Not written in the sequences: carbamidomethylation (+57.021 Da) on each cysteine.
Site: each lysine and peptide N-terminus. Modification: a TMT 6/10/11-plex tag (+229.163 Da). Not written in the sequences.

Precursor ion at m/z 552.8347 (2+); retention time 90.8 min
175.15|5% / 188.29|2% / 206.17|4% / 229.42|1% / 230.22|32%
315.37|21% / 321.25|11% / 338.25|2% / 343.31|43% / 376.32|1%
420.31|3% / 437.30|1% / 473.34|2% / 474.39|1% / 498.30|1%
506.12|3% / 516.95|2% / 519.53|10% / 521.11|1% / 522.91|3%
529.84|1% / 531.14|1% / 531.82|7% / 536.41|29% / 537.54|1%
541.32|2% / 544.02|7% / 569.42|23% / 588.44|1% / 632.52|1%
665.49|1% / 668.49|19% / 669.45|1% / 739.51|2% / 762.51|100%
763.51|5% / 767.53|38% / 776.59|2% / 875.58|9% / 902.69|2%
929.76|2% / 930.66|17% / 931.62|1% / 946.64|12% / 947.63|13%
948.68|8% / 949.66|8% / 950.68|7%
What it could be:
1) LPEVVYR, 0.99
Mods: only the fixed ones
Molecular formula: C49[13C]4H86N11[15N]O13
Error: +0.6 ppm
Explained intensity: 70%
Bonds covered: 5 of 6
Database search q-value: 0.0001
Organism: Homo sapiens
Residues the ladder does not order: P2-E3
Annotated peaks: 175.15 y1 | 315.37 a1 | 321.25 y2-17 | 338.25 y2 | 343.31 b1 | 420.31 y3-17 | 437.30 y3 | 536.41 y4 | 537.54 y4 M+1 | 541.32 a3 | 544.02 parent-18(2+) | 569.42 b3 | 668.49 b4 | 669.45 b4 M+1 | 762.51 y6 | 763.51 y6 M+1 | 767.53 b5 | 902.69 a6 | 930.66 b6 | 931.62 b6 M+1

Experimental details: In terms of species, the sample is from Homo sapiens. Sample details: run type: fraction series; strain: Jurkat; material: cells; health: T-cell acute lymphoblastic leukemia cell line; time: 4 hours; tmt channels: vehicle (DMSO) x3, ALV1 1 µM, ALV2 1 µM; fraction: 19. Proteins were digested with trypsin. Instrument used: Orbitrap Fusion Lumos. Fragmentation used: CID. Fragment tolerance: 0.5 m/z.